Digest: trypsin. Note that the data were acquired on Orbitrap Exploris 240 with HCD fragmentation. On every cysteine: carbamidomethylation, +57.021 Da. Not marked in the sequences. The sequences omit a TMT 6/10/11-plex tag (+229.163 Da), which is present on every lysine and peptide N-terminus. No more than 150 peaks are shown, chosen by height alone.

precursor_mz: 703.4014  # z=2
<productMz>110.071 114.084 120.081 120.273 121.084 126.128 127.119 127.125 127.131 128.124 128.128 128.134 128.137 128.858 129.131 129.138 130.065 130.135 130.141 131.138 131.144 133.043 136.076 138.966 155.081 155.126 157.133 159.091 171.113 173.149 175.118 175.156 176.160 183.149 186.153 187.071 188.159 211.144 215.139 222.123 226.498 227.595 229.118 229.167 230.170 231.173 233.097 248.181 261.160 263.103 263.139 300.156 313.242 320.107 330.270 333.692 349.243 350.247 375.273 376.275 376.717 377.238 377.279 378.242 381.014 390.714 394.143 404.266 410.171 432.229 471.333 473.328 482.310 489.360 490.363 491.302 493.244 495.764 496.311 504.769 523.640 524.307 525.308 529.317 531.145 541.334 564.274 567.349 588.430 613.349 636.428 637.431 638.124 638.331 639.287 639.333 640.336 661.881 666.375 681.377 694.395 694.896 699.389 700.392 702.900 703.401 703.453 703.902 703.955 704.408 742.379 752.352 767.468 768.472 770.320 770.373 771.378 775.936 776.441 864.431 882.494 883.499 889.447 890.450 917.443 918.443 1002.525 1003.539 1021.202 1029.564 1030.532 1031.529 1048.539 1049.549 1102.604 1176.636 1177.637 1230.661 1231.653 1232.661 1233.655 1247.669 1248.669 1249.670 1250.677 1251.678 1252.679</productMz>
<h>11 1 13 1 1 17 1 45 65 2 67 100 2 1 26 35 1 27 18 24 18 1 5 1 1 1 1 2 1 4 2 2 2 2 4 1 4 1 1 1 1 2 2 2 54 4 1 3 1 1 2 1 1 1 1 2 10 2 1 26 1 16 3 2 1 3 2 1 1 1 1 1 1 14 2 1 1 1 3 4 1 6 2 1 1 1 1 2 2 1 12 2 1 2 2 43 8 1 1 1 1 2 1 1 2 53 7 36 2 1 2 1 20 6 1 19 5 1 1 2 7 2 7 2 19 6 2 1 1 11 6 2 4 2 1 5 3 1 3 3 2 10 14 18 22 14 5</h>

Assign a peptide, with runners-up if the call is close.
* FFDMFLK [high]

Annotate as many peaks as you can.
120.081: F immonium, 121.084: F immonium M+1, 126.128: tag reporter, 127.119: tag reporter, 127.125: tag reporter, 127.131: tag reporter, 128.124: tag reporter, 128.128: tag reporter, 128.134: tag reporter, 128.137: tag reporter, 129.131: tag reporter, 129.138: tag reporter, 130.135: tag reporter, 130.141: tag reporter, 131.138: tag reporter, 131.144: tag reporter, 230.170: whole tag, 231.173: whole tag M+1, 261.160: internal FL, 263.103: internal FD, 349.243: a1, 350.247: a1 M+1, 376.275: y1, 377.238: b1, 377.279: y1 M+1, 378.242: b1 M+1, 394.143: internal FDM, 489.360: y2, 490.363: y2 M+1, 496.311: a2, 524.307: b2, 525.308: b2 M+1, 636.428: y3, 637.431: y3 M+1, 639.333: b3, 640.336: b3 M+1, 694.395: p-H2O++, 694.896: p-H2O++ M+1, 703.401: p++, 703.902: p++ M+1, 704.408: p++ M+2, 742.379: a4, 767.468: y4, 768.472: y4 M+1, 770.373: b4, 771.378: b4 M+1, 882.494: y5, 883.499: y5 M+1, 889.447: a5, 890.450: a5 M+1, 917.443: b5, 918.443: b5 M+1, 1002.525: a6, 1029.564: y6, 1030.532: b6, 1031.529: b6 M+1

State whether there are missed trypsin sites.
There are none.

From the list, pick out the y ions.
y1, y2, y3, y4, y5 and y6.

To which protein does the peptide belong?
Ryanodine receptor 1 (Ryr1, E9PZQ0), residues 4064 to 4070 (other genes whose proteins hold it: 2).